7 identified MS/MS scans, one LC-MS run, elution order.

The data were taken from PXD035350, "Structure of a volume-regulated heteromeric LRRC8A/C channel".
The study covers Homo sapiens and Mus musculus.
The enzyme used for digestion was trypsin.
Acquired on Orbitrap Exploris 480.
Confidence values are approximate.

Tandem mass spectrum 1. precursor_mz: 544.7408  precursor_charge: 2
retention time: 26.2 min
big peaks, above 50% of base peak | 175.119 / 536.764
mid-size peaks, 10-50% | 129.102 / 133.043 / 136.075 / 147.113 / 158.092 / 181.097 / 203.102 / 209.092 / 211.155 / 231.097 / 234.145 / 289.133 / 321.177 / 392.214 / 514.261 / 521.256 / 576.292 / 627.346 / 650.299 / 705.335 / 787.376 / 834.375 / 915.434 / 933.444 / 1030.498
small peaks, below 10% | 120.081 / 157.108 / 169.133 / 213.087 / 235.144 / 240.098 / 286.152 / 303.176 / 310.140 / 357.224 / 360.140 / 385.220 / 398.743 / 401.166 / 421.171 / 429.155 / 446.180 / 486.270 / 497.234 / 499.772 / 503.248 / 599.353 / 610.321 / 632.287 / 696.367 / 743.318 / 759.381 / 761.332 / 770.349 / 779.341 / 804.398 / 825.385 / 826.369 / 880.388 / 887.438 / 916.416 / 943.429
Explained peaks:
147.113 → y1 +K
234.145 → y2 +S
321.177 → y3 +S
392.214 → y4 +A
521.256 → y5 +E
650.299 → y6 +E
779.341 → y7 +E
880.388 → y8 +T
209.092 → b2 +(pyro)-QP
310.140 → b3 +T
129.102 → y1-H2O
503.248 → y5-H2O
632.287 → y6-H2O
761.332 → y7-H2O
421.171 → b4-H2O
181.097 → a2
360.140 → int TEE
Likeliest peptide: (pyro)-QPTEEEASSK
Match confidence: near certain, 99%
Competing matches: none in contention
Elemental formula: C44H69N11O21
Calculated monoisotopic mass: 1087.4669 Da
Bond coverage: 8 of 9
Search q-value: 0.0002
Order not fixed by the main ion series: Q1-P2
Further peaks fit a co-eluting peptide: RVEELC(cam)QR [z=2] - y1 175.119, y2 303.176, b3 385.220, b4 514.261, y4 576.292, b5 627.346, y5 705.335, b6 787.376, y6 834.375, b7 915.434, y7 933.444

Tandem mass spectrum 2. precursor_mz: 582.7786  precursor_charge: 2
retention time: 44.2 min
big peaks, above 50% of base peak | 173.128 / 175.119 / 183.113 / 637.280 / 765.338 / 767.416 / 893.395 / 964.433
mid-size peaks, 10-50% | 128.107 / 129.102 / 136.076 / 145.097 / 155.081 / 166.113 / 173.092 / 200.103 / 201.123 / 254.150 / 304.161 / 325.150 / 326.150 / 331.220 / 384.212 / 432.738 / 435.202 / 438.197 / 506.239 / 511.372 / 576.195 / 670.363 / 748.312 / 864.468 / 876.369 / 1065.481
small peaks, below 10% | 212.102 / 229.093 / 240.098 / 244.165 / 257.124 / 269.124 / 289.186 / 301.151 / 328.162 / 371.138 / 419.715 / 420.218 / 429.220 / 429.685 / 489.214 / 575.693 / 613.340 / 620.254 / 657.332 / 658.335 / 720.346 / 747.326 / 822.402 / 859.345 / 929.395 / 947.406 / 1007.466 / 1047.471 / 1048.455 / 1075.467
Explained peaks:
175.119 → y1 +R
304.161 → y2 +E
435.202 → y3 +M
506.239 → y4 +A
637.280 → y5 +M
765.338 → y6 +Q
893.395 → y7 +Q
964.433 → y8 +A
1065.481 → y9 +T
201.123 → b2 +VT
489.214 → y4-NH3
620.254 → y5-NH3
747.326 → y6-H2O
748.312 → y6-NH3
876.369 → y7-NH3
438.197 → y7-H2O²⁺
947.406 → y8-NH3
1047.471 → y9-H2O
1048.455 → y9-NH3
183.113 → b2-H2O
254.150 → b3-H2O
173.128 → a2
244.165 → a3
145.097 → int TA-CO
155.081 → int TA-H2O
173.092 → int TA
200.103 → int AQ
257.124 → int QQ
301.151 → int TAQ
328.162 → int AQQ
Likeliest peptide: VTAQQMAMER
Match confidence: near certain, 99%
Competing matches: none in contention
Elemental formula: C46H81N15O16S2
Calculated monoisotopic mass: 1163.5427 Da
Bond coverage: 9 of 9
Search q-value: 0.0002
Order not fixed by the main ion series: none

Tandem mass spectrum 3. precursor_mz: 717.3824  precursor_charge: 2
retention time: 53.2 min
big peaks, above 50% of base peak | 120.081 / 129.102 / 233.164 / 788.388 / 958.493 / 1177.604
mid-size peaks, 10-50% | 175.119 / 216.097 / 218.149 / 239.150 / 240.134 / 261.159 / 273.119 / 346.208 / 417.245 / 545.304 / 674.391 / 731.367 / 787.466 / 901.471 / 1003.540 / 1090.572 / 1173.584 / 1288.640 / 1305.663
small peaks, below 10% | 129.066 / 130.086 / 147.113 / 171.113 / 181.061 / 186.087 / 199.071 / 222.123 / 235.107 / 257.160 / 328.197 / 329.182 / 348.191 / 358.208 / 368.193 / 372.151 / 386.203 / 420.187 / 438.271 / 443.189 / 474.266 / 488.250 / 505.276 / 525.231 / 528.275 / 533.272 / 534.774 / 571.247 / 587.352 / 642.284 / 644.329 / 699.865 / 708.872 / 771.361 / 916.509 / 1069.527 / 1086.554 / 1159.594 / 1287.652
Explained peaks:
175.119 → y1 +R
474.266 → y4 +AVE
587.352 → y5 +L
787.466 → y7 +IS
916.509 → y8 +E
1003.540 → y9 +S
1090.572 → y10 +S
1177.604 → y11 +S
1305.663 → y12 +Q
257.160 → b2 +KQ
386.203 → y3-NH3
329.182 → y6-NH3²⁺
1159.594 → y11-H2O
1287.652 → y12-H2O
1288.640 → y12-NH3
644.329 → y12-H2O²⁺
239.150 → b2-H2O
240.134 → b2-NH3
708.872 → precursor-NH3²⁺
Likeliest peptide: KQSSSEISLAVER
Match confidence: near certain, 99%
Competing matches: none in contention
Elemental formula: C59H104N18O23
Calculated monoisotopic mass: 1432.7522 Da
Bond coverage: 9 of 12
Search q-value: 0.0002
Order not fixed by the main ion series: I7-S8, A10-E12
Further peaks fit a co-eluting peptide: LFSQGIGGEQAQAK [z=2] - y1 147.113, y2 218.149, b2 261.159, y3 346.208, b3 348.191, y4 417.245, b5 533.272, y5 545.304, y7 731.367, y8 788.388, y9 901.471, y10 958.493, y11 1086.554, y12 1173.584

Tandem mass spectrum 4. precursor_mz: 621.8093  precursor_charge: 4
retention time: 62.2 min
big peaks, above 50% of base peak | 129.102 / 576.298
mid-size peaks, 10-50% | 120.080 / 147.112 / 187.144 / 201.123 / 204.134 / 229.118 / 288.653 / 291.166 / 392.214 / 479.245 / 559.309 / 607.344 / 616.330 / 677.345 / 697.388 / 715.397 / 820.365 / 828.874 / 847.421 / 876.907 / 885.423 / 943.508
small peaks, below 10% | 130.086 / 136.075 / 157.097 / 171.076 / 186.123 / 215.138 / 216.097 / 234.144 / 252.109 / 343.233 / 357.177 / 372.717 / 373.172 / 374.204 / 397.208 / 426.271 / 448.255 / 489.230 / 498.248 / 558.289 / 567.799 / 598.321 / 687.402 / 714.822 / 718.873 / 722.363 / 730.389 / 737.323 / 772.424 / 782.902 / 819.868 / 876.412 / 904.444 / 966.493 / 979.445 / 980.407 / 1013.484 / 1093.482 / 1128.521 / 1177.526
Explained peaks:
147.112 → y1 +K
204.134 → y2 +G
291.166 → y3 +S
392.214 → y4 +T
479.245 → y5 +S
576.298 → y6 +P
288.653 → y6²⁺
677.345 → y7 +T
1177.526 → y11
714.822 → y13²⁺ +NH
828.874 → y15²⁺ +DI
885.423 → y16²⁺ +L
343.233 → b3 +KTL
559.309 → b5 +TD
616.330 → b6 +G
715.397 → b7 +V
943.508 → b9 +LD
718.873 → b13²⁺
782.902 → b14²⁺ +Q
847.421 → b15²⁺ +E
904.444 → b16²⁺ +N
129.102 → y1-H2O
130.086 → y1-NH3
186.123 → y2-H2O
374.204 → y4-H2O
558.289 → y6-H2O
819.868 → y15-H2O²⁺
820.365 → y15-NH3²⁺
876.412 → y16-H2O²⁺
876.907 → y16-NH3²⁺
426.271 → b4-H2O
598.321 → b6-H2O
697.388 → b7-H2O
687.402 → a7
157.097 → int GV
187.144 → int TL-CO
201.123 → int LD-CO
215.138 → int TL
216.097 → int NT
229.118 → int LD
252.109 → int NH
373.172 → int TDGV
Likeliest peptide: KTLTDGVLDINHEQENTPSTSGK
Match confidence: near certain, 99%
Competing matches: none in contention
Elemental formula: C103H170N30O41
Calculated monoisotopic mass: 2483.2140 Da
Bond coverage: 18 of 22
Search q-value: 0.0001
Order not fixed by the main ion series: K1-L3, T4-D5, N11-H12

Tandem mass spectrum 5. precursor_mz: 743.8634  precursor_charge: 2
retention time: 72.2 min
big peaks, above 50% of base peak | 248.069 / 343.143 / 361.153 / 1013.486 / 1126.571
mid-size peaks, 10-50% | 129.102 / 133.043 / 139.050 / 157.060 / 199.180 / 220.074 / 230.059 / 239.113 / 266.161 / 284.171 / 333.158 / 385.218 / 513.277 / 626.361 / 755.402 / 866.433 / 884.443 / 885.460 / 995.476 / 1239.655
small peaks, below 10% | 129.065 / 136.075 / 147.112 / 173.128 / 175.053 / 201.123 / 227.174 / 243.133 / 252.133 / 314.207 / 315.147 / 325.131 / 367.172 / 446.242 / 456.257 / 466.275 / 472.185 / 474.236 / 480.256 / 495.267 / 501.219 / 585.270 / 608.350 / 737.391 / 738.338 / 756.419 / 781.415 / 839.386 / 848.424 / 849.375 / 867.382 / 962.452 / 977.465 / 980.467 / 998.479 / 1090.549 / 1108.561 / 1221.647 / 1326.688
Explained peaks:
147.112 → y1 +K
284.171 → y2 +H
385.218 → y3 +T
456.257 → y4 +A
513.277 → y5 +G
626.361 → y6 +L
755.402 → y7 +E
884.443 → y8 +E
1013.486 → y9 +E
1126.571 → y10 +L
1239.655 → y11 +L
1326.688 → y12 +S
248.069 → b2 +C(cam)S
361.153 → b3 +L
474.236 → b4 +L
129.102 → y1-H2O
266.161 → y2-H2O
495.267 → y5-H2O
608.350 → y6-H2O
737.391 → y7-H2O
866.433 → y8-H2O
995.476 → y9-H2O
1108.561 → y10-H2O
1221.647 → y11-H2O
230.059 → b2-H2O
343.143 → b3-H2O
585.270 → b5-H2O
133.043 → a1
220.074 → a2
333.158 → a3
446.242 → a4
129.065 → int GA
173.128 → int SL-CO
199.180 → int LL-CO
201.123 → int SL
227.174 → int LL
239.113 → int TH
243.133 → int LE
314.207 → int SLL
367.172 → int GATH
501.219 → int LEEE
Likeliest peptide: C(cam)SLLEEELGATHK
Match confidence: near certain, 99%
Competing matches: none in contention
Elemental formula: C62H103N17O23S
Calculated monoisotopic mass: 1485.7133 Da
Bond coverage: 12 of 12
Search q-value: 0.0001
Order not fixed by the main ion series: none

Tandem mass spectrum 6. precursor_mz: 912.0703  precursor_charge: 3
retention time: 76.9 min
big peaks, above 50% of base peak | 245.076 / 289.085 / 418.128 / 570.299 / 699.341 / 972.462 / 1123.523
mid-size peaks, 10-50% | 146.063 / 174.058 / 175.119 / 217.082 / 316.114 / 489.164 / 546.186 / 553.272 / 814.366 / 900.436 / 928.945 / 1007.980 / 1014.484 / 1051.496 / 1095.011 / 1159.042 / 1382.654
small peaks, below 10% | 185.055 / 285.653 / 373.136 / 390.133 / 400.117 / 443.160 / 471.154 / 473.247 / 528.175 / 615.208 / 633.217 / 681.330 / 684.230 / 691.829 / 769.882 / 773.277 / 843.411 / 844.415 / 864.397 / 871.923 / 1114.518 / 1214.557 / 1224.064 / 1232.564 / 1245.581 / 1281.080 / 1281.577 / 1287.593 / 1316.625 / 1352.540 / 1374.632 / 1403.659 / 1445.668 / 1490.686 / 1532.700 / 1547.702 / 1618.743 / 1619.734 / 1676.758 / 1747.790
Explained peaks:
175.119 → y1 +R
473.247 → y4 +PNS
570.299 → y5 +P
285.653 → y5²⁺
699.341 → y6 +E
814.366 → y7 +D
1014.484 → y9 +SL
1382.654 → y13
691.829 → y13²⁺
769.882 → y14²⁺ +R
843.411 → y15²⁺ +F
871.923 → y16²⁺ +G
900.436 → y17²⁺ +G
928.945 → y18²⁺ +G
972.462 → y19²⁺ +S
1007.980 → y20²⁺ +A
1051.496 → y21²⁺ +S
1095.011 → y22²⁺ +S
1123.523 → y23²⁺ +G
1159.042 → y24²⁺ +A
1281.080 → y26²⁺ +DE
174.058 → b1 +(ac)-M
289.085 → b2 +D
418.128 → b3 +E
489.164 → b4 +A
546.186 → b5 +G
633.217 → b6 +S
1352.540 → b14
553.272 → y5-NH3
681.330 → y6-H2O
1114.518 → y23-H2O²⁺
1214.557 → y25-H2O²⁺
400.117 → b3-H2O
471.154 → b4-H2O
528.175 → b5-H2O
615.208 → b6-H2O
773.277 → b8-H2O
146.063 → a1
390.133 → a3
217.082 → int DE-CO
245.076 → int DE
316.114 → int DEA
373.136 → int DEAG
1281.577 → y26²⁺ iso1
Likeliest peptide: (ac)-MDEAGSSASGGGFRPGVDSLDEPPNSR
Match confidence: near certain, 99%
Competing matches: none in contention
Elemental formula: C111H172N34O45S
Calculated monoisotopic mass: 2733.1937 Da
Bond coverage: 20 of 26
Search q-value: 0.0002
Order not fixed by the main ion series: P15-D18, S19-L20, P24-S26

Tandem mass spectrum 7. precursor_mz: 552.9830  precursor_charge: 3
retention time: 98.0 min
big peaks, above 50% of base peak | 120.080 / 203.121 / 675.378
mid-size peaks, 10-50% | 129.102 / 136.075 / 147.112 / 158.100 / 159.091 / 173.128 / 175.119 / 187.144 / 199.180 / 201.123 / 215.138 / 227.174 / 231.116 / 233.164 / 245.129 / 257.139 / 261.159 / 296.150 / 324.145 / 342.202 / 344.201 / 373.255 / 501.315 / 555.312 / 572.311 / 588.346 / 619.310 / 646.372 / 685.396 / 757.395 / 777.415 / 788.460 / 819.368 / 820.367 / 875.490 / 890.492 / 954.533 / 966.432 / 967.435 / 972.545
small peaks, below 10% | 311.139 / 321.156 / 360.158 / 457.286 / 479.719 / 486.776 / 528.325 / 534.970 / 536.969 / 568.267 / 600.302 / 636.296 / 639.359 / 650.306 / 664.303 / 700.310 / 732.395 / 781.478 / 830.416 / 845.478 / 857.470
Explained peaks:
175.119 → y1 +R
373.255 → y3 +VV
501.315 → y4 +Q
588.346 → y5 +S
675.378 → y6 +S
788.460 → y7 +I
875.490 → y8 +S
972.545 → y9 +P
486.776 → y9²⁺
231.116 → b2 +MV
344.201 → b3 +L
457.286 → b4 +L
572.311 → b5 +D
685.396 → b6 +L
954.533 → y9-H2O
203.121 → a2
342.202 → int LLD
600.302 → int PSISSQ
Likeliest peptide: MVLLDLPSISSQVVR
Match confidence: near certain, 99%
Competing matches: none in contention
Elemental formula: C73H129N19O22S
Calculated monoisotopic mass: 1655.9280 Da
Bond coverage: 12 of 14
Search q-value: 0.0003
Order not fixed by the main ion series: M1-V2